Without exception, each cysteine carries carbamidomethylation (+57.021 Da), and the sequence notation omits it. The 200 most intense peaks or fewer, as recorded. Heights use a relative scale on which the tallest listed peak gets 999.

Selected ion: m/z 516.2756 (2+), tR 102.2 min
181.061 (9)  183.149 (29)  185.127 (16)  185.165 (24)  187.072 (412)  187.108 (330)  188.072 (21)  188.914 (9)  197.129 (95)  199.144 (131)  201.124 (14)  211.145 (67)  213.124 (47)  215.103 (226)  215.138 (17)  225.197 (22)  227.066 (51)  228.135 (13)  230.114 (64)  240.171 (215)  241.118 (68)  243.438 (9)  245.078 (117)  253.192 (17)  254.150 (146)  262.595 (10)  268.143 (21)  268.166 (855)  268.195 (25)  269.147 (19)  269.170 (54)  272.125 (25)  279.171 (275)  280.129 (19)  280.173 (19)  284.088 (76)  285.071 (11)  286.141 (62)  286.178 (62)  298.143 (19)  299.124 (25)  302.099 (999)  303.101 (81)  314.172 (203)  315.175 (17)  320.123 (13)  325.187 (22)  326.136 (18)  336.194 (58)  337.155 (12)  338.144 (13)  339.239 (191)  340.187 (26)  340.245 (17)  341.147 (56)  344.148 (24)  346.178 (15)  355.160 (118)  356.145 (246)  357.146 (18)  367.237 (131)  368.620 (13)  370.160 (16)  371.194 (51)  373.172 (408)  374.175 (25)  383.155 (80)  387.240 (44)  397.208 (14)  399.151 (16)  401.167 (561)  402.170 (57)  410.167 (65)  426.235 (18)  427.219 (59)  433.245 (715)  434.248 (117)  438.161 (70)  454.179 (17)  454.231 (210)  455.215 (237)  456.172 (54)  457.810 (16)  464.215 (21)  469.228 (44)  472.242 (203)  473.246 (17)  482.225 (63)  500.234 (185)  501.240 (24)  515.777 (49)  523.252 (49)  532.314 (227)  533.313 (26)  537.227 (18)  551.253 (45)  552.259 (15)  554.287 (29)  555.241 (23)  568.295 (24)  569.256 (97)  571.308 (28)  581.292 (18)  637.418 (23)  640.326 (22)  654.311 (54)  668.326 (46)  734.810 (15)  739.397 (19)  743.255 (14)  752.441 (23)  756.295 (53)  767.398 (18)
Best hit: GEDVVVPGLF (prob. 99%)
Modified residues: none
Calculated mass: 1030.5335 Da
Explained intensity: 59%
Cleavages seen: 7 of 9
Cleavage: one end was not made by the enzyme
Residues the ladder does not order: G1-E2, L9-F10
Interpreted peaks: 279.171 y2, 336.194 y3, 433.245 y4, 532.314 y5, 187.072 b2, 302.099 b3, 401.167 b4, 500.234 b5, 284.088 b3-H2O, 383.155 b4-H2O, 482.225 b5-H2O, 581.292 b6-H2O, 373.172 a4, 472.242 a5, 254.150 internal-VPG, 268.166 internal-PGL, 314.172 internal-DVV, 326.136 internal-EDV-H2O, 344.148 internal-EDV, 367.237 internal-VPGL, 269.170 internal-PGL isotope, 280.173 y2 isotope, 303.101 b3 isotope, 315.175 internal-DVV isotope, 374.175 a4 isotope, 402.170 b4 isotope, 434.248 y4 isotope, 473.246 a5 isotope, 501.240 b5 isotope, 533.313 y5 isotope

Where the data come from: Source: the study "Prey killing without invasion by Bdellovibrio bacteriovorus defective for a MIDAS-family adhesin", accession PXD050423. The sample: organism: Escherichia coli prey with Bdellovibrio bacteriovorus predator; strain: B. bacteriovorus HD100 Δbd0875 on E. coli S17-1; material: empty bdelloplasts enriched by Percoll gradient; genotype: predator deletion of bd0875 (MIDAS adhesin). The sample was digested using trypsin. How were the spectra acquired? On Q Exactive, using HCD.